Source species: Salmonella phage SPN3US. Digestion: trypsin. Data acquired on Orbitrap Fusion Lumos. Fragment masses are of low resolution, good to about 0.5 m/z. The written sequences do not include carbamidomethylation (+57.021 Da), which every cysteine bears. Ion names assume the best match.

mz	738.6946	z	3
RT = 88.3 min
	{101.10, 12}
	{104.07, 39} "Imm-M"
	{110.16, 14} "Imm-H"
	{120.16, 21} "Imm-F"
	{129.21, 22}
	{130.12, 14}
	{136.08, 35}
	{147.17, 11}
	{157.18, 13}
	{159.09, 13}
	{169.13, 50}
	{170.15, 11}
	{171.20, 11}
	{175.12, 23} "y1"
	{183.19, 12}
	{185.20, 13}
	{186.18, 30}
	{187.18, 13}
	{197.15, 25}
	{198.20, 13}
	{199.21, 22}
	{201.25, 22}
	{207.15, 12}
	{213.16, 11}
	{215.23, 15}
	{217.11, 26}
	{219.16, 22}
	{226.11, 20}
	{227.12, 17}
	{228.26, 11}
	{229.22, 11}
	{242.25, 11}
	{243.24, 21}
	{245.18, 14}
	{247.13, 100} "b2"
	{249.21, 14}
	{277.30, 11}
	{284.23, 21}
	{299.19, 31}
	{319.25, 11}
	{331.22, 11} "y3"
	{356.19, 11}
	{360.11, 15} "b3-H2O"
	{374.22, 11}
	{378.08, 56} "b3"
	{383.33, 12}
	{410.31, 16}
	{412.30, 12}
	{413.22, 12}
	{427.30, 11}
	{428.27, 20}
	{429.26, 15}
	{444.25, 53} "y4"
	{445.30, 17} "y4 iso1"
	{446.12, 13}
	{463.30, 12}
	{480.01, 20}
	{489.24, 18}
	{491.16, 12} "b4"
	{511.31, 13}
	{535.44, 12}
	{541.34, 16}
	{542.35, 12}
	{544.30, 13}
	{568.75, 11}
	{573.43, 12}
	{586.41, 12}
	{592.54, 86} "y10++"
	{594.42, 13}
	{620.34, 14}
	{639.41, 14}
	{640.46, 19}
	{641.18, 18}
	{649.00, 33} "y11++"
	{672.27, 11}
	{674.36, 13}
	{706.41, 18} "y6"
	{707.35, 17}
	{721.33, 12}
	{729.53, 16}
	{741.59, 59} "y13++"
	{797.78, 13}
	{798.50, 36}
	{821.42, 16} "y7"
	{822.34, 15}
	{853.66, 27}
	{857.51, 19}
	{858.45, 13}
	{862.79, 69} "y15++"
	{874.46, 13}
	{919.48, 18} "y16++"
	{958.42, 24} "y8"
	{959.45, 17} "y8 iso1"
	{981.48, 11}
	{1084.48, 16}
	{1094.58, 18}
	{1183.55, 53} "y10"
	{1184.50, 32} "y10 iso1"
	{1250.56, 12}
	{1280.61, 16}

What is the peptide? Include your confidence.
{"MDMIELGQLPQHDFDLGVR": "high"}

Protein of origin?
Uncharacterized protein (SPN3US_0109, G5DEK2), residues 1 to 19.

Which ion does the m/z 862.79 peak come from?
m/z 862.79 is identified as y15++, representing the last 15 residues (ELGQLPQHDFDLGVR), charge 2+.

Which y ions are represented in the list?
y1, y3, y4, y6, y7, y8, y10, y11, y13, y15 and y16.